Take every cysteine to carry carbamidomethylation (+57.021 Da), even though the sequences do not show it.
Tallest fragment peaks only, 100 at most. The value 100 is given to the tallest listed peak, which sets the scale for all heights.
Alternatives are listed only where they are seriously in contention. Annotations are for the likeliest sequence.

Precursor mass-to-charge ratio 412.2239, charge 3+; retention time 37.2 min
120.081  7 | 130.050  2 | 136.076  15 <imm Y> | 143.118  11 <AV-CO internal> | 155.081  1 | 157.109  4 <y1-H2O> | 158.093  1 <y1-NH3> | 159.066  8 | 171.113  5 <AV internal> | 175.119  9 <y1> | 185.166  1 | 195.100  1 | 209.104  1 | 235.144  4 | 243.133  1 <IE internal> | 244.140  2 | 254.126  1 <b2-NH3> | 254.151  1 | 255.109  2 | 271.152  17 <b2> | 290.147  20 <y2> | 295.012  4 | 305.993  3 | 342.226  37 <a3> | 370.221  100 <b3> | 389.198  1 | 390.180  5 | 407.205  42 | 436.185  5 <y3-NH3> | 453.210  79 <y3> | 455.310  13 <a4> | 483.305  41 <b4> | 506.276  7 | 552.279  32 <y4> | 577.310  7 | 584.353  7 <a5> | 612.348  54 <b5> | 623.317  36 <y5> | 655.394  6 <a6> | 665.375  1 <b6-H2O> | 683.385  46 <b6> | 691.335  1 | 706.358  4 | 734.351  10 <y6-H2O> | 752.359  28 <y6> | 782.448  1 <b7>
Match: RNVIEAVYN[+0.9840]R
P(correct): 99%
Close rivals: none
Formula: C53H87N17O17
Calculated monoisotopic mass: 1233.6466 Da
Error: +2.7 ppm
Intensity explained: 85%
Cleavages seen: 8 of 9
From protein: Protein phosphatase 1A (PPM1A, P35813)
Taxon: Homo sapiens
Order not shown by the fragments: R1-N2

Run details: The sample was taken from Homo sapiens. Cleavage enzyme: trypsin. MS/MS fragmentation: HCD.